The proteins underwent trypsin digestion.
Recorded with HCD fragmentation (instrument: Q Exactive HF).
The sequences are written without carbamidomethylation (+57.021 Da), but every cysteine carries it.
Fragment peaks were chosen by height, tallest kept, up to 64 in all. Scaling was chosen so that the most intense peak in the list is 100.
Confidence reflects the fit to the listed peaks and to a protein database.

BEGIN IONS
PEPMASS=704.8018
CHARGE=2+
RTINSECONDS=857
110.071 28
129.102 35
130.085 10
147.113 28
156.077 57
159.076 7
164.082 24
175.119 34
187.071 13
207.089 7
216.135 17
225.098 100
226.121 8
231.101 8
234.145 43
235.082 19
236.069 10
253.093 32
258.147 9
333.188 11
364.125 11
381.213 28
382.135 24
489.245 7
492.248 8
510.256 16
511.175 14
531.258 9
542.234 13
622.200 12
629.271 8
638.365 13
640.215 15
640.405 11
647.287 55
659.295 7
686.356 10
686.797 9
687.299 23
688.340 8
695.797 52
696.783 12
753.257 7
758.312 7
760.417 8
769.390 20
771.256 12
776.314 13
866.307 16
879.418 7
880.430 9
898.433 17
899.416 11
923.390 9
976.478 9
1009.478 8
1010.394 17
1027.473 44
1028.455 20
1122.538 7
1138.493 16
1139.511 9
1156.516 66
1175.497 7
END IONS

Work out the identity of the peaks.
110.071 is Imm-H, 129.102 is y1-H2O, 130.085 is y1-NH3, 147.113 is y1, 216.135 is y2-H2O, 225.098 is a2, 234.145 is y2, 235.082 is b2-H2O, 236.069 is b2-NH3, 253.093 is b2, 364.125 is b3-H2O, 381.213 is y3, 382.135 is b3, 492.248 is y4-H2O, 510.256 is y4, 511.175 is b4, 640.215 is b5, 647.287 is y10²⁺, 695.797 is precursor-H2O²⁺, 753.257 is b6-H2O, 769.390 is y6, 771.256 is b6, 880.430 is y7-H2O, 898.433 is y7, 1010.394 is b8-H2O, 1027.473 is y8, 1138.493 is y9-H2O, 1156.516 is y9

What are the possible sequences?
N[Deamidated]HEEEMKEFSK - high, 99%

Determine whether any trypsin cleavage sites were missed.
The peptide has 1, after K7.

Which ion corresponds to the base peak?
That's a2 at m/z 225.098, in other words the first 2 residues (NH), charge 1+, minus CO.